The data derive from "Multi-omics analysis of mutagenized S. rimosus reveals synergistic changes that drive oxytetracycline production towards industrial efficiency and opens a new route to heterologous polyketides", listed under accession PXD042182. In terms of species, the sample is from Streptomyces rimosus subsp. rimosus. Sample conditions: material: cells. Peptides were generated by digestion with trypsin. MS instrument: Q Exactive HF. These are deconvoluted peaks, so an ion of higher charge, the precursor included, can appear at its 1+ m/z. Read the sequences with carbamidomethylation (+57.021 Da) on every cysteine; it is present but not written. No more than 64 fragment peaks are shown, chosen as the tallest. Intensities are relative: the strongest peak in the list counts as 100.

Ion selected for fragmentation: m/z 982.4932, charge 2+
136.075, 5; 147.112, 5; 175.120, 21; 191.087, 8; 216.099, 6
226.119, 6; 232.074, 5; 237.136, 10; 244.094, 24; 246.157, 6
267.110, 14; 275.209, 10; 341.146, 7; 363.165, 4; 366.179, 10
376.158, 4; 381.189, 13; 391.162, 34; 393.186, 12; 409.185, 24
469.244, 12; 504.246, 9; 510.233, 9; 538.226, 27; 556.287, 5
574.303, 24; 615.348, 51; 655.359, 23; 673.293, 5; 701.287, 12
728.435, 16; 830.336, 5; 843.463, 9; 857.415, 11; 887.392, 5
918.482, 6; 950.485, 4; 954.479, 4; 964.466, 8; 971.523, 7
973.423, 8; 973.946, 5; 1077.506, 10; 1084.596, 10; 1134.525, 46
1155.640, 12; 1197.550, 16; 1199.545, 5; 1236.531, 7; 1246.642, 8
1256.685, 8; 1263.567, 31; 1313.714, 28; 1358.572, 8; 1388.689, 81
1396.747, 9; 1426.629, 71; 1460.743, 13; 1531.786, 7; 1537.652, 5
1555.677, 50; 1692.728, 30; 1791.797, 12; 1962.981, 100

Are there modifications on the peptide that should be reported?
Yes, it has oxidation on M5.

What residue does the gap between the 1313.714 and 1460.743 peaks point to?
Gap 147.029: methionine (M) with oxidation, residue mass 147.035.

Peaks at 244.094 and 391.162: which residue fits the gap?
The distance between the peaks is 147.068, which fits the residue mass of phenylalanine (F), 147.068.

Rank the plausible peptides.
{"NEFLM[Oxidation]GTALQDLPQDKK": 0.99}

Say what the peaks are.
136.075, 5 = unknown; 147.112, 5 = y1; 175.120, 21 = unknown; 191.087, 8 = unknown; 216.099, 6 = a2
226.119, 6 = unknown; 232.074, 5 = unknown; 237.136, 10 = unknown; 244.094, 24 = b2; 246.157, 6 = unknown
267.110, 14 = unknown; 275.209, 10 = y2; 341.146, 7 = int. PQD; 363.165, 4 = a3; 366.179, 10 = unknown
376.158, 4 = unknown; 381.189, 13 = unknown; 391.162, 34 = b3; 393.186, 12 = unknown; 409.185, 24 = unknown
469.244, 12 = int. PQDK; 504.246, 9 = b4; 510.233, 9 = unknown; 538.226, 27 = unknown; 556.287, 5 = unknown
574.303, 24 = unknown; 615.348, 51 = y5; 655.359, 23 = unknown; 673.293, 5 = unknown; 701.287, 12 = unknown
728.435, 16 = y6; 830.336, 5 = unknown; 843.463, 9 = y7; 857.415, 11 = unknown; 887.392, 5 = unknown
918.482, 6 = unknown; 950.485, 4 = unknown; 954.479, 4 = y8-NH3; 964.466, 8 = unknown; 971.523, 7 = y8
973.423, 8 = unknown; 973.946, 5 = unknown; 1077.506, 10 = unknown; 1084.596, 10 = y9; 1134.525, 46 = unknown
1155.640, 12 = y10; 1197.550, 16 = unknown; 1199.545, 5 = unknown; 1236.531, 7 = unknown; 1246.642, 8 = unknown
1256.685, 8 = y11; 1263.567, 31 = unknown; 1313.714, 28 = y12; 1358.572, 8 = unknown; 1388.689, 81 = unknown
1396.747, 9 = y13-CH4SO; 1426.629, 71 = unknown; 1460.743, 13 = y13; 1531.786, 7 = unknown; 1537.652, 5 = unknown
1555.677, 50 = unknown; 1692.728, 30 = unknown; 1791.797, 12 = unknown; 1962.981, 100 = unknown

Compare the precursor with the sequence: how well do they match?
Referenced to the computed m/z of 982.4933, the error is -0.1 ppm.

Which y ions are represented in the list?
y1, y2, y5, y6, y7, y8, y9, y10, y11, y12 and y13.

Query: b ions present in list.
b2, b3 and b4.